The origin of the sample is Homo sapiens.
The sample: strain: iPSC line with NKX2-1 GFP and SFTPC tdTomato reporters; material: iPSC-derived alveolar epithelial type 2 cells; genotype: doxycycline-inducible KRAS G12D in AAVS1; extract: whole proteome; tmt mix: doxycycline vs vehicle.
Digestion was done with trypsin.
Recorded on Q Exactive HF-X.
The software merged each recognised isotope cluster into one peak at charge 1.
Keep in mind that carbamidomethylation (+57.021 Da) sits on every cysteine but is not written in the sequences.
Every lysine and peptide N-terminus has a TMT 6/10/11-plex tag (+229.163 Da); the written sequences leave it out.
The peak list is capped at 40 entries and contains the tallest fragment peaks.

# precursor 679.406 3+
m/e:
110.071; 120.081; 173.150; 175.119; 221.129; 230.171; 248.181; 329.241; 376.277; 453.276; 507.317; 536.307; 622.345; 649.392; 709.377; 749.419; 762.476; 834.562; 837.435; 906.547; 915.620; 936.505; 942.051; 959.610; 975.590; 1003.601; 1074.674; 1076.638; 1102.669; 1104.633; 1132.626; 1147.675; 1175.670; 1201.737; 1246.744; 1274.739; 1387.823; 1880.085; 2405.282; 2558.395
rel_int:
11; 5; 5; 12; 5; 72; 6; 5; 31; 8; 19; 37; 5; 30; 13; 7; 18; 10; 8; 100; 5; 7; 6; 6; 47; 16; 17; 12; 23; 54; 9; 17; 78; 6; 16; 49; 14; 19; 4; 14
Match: VKSSDEAVILCK
Est. probability: 0.99
Molecular formula: C81[13C]12H161N18[15N]3O26S; Monoisotopic mass: 2035.1956 Da; Backbone bonds with an ion: 8 of 11; Protein: 26S proteasome non-ATPase regulatory subunit 13 (PSMD13, Q9UNM6); Residues: 104-115; Taxon: Homo sapiens
Annotation: whole tag = 230.171; b1 = 329.241; y1 = 376.277; y2 = 536.307; y3 = 649.392; y4 = 762.476; b5 = 975.590; a6 = 1076.638; b6 = 1104.633; a7 = 1147.675; b7 = 1175.670; a8 = 1246.744; b8 = 1274.739; b9 = 1387.823